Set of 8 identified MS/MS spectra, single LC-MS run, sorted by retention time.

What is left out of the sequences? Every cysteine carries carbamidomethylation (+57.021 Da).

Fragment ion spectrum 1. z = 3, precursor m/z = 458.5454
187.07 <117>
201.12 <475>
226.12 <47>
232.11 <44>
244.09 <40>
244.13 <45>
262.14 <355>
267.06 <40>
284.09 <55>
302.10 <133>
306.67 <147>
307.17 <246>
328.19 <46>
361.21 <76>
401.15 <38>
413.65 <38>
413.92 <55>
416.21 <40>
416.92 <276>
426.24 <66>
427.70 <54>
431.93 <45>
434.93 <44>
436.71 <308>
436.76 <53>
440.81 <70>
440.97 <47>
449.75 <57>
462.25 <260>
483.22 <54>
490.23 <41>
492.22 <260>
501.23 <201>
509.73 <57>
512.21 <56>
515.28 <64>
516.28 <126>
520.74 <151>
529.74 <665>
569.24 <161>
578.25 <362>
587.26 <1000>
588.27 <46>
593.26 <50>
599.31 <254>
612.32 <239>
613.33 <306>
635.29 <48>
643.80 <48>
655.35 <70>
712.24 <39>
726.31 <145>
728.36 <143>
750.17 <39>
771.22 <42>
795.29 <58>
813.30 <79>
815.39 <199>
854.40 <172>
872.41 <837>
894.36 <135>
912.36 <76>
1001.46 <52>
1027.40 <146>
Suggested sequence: SLDGQ[Deamidated]GSEHTVDK
Probability: 99%
Close rivals: n/a
Chemical formula: C55H88N16O25 | Error: +2.7 ppm | Matched intensity: 66%
Ions assigned: int GQ[Deamidated] 187.07 | b2 201.12 | int GQ[Deamidated]G 244.09 | y2-H2O 244.13 | y2 262.14 | int DGQ[Deamidated] 302.10 | y3 361.21 | y8-H2O(2+) 427.70 | y8(2+) 436.71 | y4 462.25 | y9-H2O(2+) 492.22 | y9(2+) 501.23 | y10-H2O(2+) 520.74 | y10(2+) 529.74 | y11-H2O(2+) 578.25 | y11(2+) 587.26 | y5 599.31 | y12-NH3(2+) 635.29 | y12(2+) 643.80 | y6 728.36 | y7 815.39 | y8-H2O 854.40 | y8 872.41 | b9-H2O 894.36 | b9 912.36 | y9 1001.46

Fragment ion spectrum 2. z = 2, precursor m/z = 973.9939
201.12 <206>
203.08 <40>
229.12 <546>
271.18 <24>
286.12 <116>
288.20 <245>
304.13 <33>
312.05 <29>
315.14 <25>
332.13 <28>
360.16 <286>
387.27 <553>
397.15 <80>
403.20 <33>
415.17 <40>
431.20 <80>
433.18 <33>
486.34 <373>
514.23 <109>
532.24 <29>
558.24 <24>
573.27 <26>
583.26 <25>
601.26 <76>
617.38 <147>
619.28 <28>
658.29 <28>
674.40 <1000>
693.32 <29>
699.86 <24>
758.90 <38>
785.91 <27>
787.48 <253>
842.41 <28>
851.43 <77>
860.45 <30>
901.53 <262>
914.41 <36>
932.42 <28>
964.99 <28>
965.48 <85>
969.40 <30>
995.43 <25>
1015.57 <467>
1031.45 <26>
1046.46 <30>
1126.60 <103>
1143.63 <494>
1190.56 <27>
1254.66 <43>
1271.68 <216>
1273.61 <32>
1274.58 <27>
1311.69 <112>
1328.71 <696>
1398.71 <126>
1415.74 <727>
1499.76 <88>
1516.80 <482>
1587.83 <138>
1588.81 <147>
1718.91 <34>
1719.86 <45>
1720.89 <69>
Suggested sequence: VEMATSGQQNNIGMVVIR
Probability: 99%
Close rivals: n/a
Chemical formula: C80H139N25O27S2 | Error: +1.0 ppm | Matched intensity: 92%
Ions assigned: a2 201.12 | int MA 203.08 | b2 229.12 | y2-NH3 271.18 | int MAT-H2O 286.12 | y2 288.20 | int MAT 304.13 | int EMA 332.13 | b3 360.16 | y3 387.27 | a4 403.20 | b4 431.20 | int EMAT 433.18 | y4 486.34 | b5-H2O 514.23 | b5 532.24 | b6-H2O 601.26 | y5 617.38 | b6 619.28 | b7-H2O 658.29 | y6 674.40 | y13-NH3(2+) 699.86 | y14(2+) 758.90 | y15-NH3(2+) 785.91 | y7 787.48 | y16-NH3(2+) 851.43 | y8 901.53 | b9-H2O 914.41 | b9 932.42 | p-H2O(2+) 964.99 | p-NH3(2+) 965.48 | y9 1015.57 | b10 1046.46 | y10-NH3 1126.60 | y10 1143.63 | y11-NH3 1254.66 | y11 1271.68 | y12-NH3 1311.69 | y12 1328.71 | y13-NH3 1398.71 | y13 1415.74 | y14-NH3 1499.76 | y14 1516.80 | y15 1587.83

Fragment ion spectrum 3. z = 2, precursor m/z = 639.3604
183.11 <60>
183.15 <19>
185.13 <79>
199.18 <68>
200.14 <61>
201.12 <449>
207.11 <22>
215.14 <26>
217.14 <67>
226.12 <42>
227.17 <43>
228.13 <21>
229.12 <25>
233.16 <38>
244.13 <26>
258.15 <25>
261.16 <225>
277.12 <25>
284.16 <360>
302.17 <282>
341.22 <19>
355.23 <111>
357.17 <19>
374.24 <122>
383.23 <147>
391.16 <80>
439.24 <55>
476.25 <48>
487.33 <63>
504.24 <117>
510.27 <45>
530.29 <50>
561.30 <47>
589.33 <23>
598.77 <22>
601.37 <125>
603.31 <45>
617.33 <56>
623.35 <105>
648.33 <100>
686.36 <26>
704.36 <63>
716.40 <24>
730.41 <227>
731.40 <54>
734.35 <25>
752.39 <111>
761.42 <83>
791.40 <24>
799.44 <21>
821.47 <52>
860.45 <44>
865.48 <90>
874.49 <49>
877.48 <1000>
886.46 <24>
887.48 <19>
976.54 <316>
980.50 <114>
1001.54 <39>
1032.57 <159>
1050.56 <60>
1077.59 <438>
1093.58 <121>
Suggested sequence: SLTVFENLINK
Probability: 99%
Close rivals: n/a
Chemical formula: C58H96N14O18 | Error: +2.8 ppm | Matched intensity: 69%
Ions assigned: b2-H2O 183.11 | int LI-CO 199.18 | int NL-CO 200.14 | b2 201.12 | int LT 215.14 | int LI 227.17 | int NL 228.13 | y2-NH3 244.13 | y2 261.16 | int FE 277.12 | b3-H2O 284.16 | b3 302.17 | int NLI 341.22 | int ENL 357.17 | y3 374.24 | b4-H2O 383.23 | int FEN 391.16 | y7(2+) 439.24 | y4 487.33 | int FENL 504.24 | b5-H2O 530.29 | y5 601.37 | y6 730.41 | b7 791.40 | y7-NH3 860.45 | y7 877.48 | b8-H2O 886.46 | y8 976.54 | y9 1077.59

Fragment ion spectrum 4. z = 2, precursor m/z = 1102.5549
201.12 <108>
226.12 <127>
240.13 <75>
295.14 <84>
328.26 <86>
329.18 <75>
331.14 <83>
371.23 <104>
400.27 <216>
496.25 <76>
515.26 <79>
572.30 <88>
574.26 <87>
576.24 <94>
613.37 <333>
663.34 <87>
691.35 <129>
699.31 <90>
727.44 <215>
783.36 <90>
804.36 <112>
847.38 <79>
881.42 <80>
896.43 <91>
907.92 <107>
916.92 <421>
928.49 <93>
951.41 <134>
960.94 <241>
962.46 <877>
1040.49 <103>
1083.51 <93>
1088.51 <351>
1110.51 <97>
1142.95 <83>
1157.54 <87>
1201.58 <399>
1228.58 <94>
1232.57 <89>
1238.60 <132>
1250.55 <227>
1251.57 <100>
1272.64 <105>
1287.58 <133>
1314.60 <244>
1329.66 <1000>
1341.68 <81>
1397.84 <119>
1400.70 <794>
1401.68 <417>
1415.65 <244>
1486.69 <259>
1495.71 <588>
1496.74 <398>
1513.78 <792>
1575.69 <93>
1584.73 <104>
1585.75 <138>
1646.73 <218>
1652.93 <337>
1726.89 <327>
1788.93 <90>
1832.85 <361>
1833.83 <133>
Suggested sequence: TAFSAGGVLAGALCNSNPELVR
Probability: 90%
Close rivals: n/a
Chemical formula: C94H154N28O31S | Error: -4.7 ppm | Matched intensity: 33%
Ions assigned: b7-H2O 574.26 | y5 613.37 | b8 691.35 | y8 928.49 | y9 1088.51 | y11 1272.64 | y12 1329.66 | y13 1400.70 | y14-NH3 1496.74 | y14 1513.78 | y17 1726.89

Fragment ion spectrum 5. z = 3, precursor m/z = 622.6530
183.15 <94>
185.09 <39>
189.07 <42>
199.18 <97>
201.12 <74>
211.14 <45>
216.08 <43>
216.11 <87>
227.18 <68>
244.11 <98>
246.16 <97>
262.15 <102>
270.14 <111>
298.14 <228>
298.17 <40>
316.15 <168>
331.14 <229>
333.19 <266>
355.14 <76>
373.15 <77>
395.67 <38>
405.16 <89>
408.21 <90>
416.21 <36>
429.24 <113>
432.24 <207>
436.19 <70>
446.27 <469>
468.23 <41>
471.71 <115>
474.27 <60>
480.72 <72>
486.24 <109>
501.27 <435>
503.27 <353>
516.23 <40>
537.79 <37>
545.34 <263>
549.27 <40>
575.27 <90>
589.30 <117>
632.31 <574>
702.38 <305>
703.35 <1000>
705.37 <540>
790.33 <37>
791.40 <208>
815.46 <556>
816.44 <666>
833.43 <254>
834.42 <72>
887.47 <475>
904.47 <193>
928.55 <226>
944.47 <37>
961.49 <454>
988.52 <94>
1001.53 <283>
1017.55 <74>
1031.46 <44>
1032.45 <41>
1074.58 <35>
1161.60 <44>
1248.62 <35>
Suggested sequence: [Acetyl]-M[Oxidation]TTLLSSLGAQCVIASR
Probability: 99%
Close rivals: n/a
Chemical formula: C77H136N22O27S2 | Error: -0.8 ppm | Matched intensity: 25%
Ions assigned: y2 262.15 | y3 333.19 | y7-H2O(2+) 408.21 | y4 446.27 | y10(2+) 537.79 | y5 545.34 | y6 705.37 | y7 833.43 | y8 904.47 | b9-H2O 944.47 | y9 961.49 | y10 1074.58 | y12 1248.62

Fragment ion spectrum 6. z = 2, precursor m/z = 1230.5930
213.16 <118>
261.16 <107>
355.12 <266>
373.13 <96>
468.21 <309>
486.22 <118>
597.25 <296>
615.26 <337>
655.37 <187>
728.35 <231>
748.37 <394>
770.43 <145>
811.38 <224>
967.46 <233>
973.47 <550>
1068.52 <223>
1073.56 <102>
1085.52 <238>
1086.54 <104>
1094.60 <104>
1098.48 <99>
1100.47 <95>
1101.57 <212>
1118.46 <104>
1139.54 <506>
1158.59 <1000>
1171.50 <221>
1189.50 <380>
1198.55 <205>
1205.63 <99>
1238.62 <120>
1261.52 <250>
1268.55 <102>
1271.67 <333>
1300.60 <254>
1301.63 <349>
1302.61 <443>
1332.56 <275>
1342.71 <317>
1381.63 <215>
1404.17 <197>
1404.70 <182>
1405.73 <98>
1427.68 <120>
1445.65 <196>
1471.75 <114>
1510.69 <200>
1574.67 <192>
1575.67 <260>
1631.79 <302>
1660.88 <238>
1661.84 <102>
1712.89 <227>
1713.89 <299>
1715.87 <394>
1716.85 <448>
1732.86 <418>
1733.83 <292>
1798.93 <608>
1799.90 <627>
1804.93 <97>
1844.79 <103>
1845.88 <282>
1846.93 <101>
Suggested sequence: EGDALELTCEAIGKPQPVM[Oxidation]VTW
Probability: 99%
Close rivals: n/a
Chemical formula: C107H170N26O36S2 | Error: +0.1 ppm | Matched intensity: 36%
Ions assigned: b4-H2O 355.12 | b4 373.13 | b5-H2O 468.21 | b5 486.22 | b6-H2O 597.25 | b6 615.26 | b7 728.35 | y6 748.37 | b8-H2O 811.38 | y8 973.47 | y9 1101.57 | b10 1118.46 | y10 1158.59 | b11-H2O 1171.50 | b11 1189.50 | y11 1271.67 | y12 1342.71 | y13 1471.75 | y14 1631.79

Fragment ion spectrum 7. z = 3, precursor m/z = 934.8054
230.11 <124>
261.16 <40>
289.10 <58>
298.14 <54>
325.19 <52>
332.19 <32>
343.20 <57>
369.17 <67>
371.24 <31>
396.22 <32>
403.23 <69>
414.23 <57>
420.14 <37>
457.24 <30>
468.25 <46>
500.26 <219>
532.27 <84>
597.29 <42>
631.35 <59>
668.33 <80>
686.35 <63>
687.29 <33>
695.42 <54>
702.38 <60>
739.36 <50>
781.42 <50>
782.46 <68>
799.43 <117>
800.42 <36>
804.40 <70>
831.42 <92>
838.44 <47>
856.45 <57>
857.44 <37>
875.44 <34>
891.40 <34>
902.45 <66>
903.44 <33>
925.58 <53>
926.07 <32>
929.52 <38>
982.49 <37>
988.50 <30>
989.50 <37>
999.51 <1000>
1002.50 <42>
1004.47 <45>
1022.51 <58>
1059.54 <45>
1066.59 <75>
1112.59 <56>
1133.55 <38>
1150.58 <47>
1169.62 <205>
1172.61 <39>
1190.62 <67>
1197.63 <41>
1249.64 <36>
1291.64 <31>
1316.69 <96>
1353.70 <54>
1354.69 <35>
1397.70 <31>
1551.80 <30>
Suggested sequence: SAALASGQLGPLMCQFGLPAEAVEAANK with an M+1 precursor
Probability: 85%
Close rivals: n/a
Chemical formula: C121H197N33O39S2 | Matched intensity: 69%
Ions assigned: b3 230.11 | y2 261.16 | int CQ 289.10 | int PAE 298.14 | b4-H2O 325.19 | y3 332.19 | b4 343.20 | int PAEA 369.17 | b5-H2O 396.22 | y4 403.23 | b5 414.23 | int MCQ 420.14 | int PAEAV 468.25 | y10(2+) 500.26 | y5 532.27 | y6 631.35 | b8 686.35 | y7 702.38 | b9-H2O 781.42 | b9 799.43 | y8 831.42 | b10-H2O 838.44 | b10 856.45 | y9 902.45 | y10-NH3 982.49 | y10 999.51 | b12 1066.59 | y11 1112.59 | y12 1169.62 | b13 1197.63 | y13 1316.69

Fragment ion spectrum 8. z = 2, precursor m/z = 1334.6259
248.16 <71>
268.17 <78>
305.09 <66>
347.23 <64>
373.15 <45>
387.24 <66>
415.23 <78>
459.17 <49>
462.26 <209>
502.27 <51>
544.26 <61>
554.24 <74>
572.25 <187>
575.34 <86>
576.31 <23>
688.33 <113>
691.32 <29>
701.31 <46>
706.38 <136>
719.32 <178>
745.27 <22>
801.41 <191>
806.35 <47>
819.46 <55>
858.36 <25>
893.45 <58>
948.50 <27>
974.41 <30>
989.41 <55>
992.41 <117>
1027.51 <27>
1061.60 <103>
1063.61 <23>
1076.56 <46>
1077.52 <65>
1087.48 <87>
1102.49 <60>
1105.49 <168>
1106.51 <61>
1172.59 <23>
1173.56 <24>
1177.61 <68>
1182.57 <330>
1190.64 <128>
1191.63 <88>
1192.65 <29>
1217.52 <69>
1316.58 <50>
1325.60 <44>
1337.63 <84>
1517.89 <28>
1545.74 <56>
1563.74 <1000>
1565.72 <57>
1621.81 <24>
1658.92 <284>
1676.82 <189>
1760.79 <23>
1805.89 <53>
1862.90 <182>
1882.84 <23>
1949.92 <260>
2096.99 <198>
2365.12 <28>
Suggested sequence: SGCPGLFSGELPECTQELMIDVTK
Probability: 99%
Close rivals: n/a
Chemical formula: C113H182N28O40S3 | Error: +5.3 ppm | Matched intensity: 72%
Ions assigned: y2 248.16 | int PGL 268.17 | b3 305.09 | y3 347.23 | int PGLF 415.23 | b5 459.17 | y4 462.26 | int PGLFS 502.27 | a6 544.26 | b6-H2O 554.24 | b6 572.25 | y5 575.34 | a7 691.32 | b7-H2O 701.31 | y6 706.38 | b7 719.32 | b8 806.35 | y7 819.46 | y8 948.50 | b10-H2O 974.41 | b10 992.41 | y9 1076.56 | b11-H2O 1087.48 | b11 1105.49 | y21-H2O(2+) 1173.56 | y10 1177.61 | y21(2+) 1182.57 | p-H2O(2+) 1325.60 | y11 1337.63 | y13-H2O 1545.74 | y13 1563.74 | y14 1676.82 | y15 1805.89 | y16 1862.90 | y17 1949.92 | y18 2096.99

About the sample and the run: The specimen is from Homo sapiens. Recorded for this sample: run type: fraction series; material: cell lysate tryptic digest; method: 2D SCX-RP UHPLC-MS/MS, long gradients; fraction: SCX 20 mM salt step. Fragmentation type: HCD.